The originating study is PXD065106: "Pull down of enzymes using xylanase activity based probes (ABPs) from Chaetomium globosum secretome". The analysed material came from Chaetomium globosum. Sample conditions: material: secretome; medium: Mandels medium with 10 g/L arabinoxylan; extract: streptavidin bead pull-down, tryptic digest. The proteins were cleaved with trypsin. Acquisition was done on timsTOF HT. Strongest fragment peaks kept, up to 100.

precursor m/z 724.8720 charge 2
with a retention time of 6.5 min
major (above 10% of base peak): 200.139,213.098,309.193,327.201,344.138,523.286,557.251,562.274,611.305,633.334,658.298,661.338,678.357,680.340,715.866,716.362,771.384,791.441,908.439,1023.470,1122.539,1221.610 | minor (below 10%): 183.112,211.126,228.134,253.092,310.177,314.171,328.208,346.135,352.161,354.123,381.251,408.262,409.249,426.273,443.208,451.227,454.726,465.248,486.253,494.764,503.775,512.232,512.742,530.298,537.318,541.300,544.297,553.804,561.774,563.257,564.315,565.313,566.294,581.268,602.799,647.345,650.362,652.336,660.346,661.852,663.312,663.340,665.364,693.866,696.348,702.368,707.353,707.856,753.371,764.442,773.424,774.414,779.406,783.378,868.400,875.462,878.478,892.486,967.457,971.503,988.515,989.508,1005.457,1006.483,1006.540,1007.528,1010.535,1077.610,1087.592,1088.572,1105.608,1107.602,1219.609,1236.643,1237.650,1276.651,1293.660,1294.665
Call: QVVVDHITNVMGH
Certainty: near certain
PTMs: none
Elemental formula: C62H101N19O19S
Matched intensity: 82%
Protein's organism: Chaetomium globosum
Peak assignments: 213.098 [y2], 344.138 [y3], 443.208 [y4], 557.251 [y5], 658.298 [y6], 771.384 [y7], 908.439 [y8], 454.726 [y8^2+], 1023.470 [y9], 512.232 [y9^2+], 1122.539 [y10], 561.774 [y10^2+], 1221.610 [y11], 611.305 [y11^2+], 228.134 [b2], 327.201 [b3], 426.273 [b4], 541.300 [b5], 678.357 [b6], 791.441 [b7], 892.486 [b8], 1006.540 [b9], 503.775 [b9^2+], 1105.608 [b10], 1236.643 [b11], 1293.660 [b12], 647.345 [b12^2+], 753.371 [y7-18], 1005.457 [y9-18], 602.799 [y11-17^2+], 652.336 [y12-17^2+], 309.193 [b3-18], 310.177 [b3-17], 408.262 [b4-18], 409.249 [b4-17], 523.286 [b5-18], 660.346 [b6-18], 661.338 [b6-17], 773.424 [b7-18], 774.414 [b7-17], 875.462 [b8-17], 988.515 [b9-18], 989.508 [b9-17], 494.764 [b9-18^2+], 1087.592 [b10-18], 1088.572 [b10-17], 544.297 [b10-18^2+], 1219.609 [b11-17], 1276.651 [b12-17], 200.139 [a2], 650.362 [a6], 1077.610 [a10], 715.866 [precursor-18^2+], 716.362 [precursor-17^2+], 253.092 [internal DH], 314.171 [internal VVD], 352.161 [internal VDH], 451.227 [internal VVDH], 465.248 [internal VDHI], 562.274 [y10^2+ M+1], 1294.665 [b12 M+1]